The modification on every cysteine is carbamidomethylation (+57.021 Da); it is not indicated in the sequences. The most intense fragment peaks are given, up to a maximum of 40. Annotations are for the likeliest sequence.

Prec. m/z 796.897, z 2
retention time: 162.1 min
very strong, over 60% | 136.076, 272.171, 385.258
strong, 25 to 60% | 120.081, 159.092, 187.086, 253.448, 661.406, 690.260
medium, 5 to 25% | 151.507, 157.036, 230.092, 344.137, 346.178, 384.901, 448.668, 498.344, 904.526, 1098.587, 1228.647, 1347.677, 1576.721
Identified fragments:
Imm-Y 136.08
Imm-W 159.09
b1 230.09
y2 272.17
b2 344.14
y3 385.26
y4 498.34
y5 661.41
b5 690.26
Sequence: (+43.01)-WNTNMLEYILPR [0.90]
Modified residues: carbamylation on the N-terminus
Molecular formula: C72H109N19O20S
Monoisotopic mass: 1591.7817 Da
Species: Nematostella vectensis

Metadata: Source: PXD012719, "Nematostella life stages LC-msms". The origin of the sample is Nematostella vectensis. The protease here was trypsin. Recorded with HCD fragmentation (instrument: Q Exactive).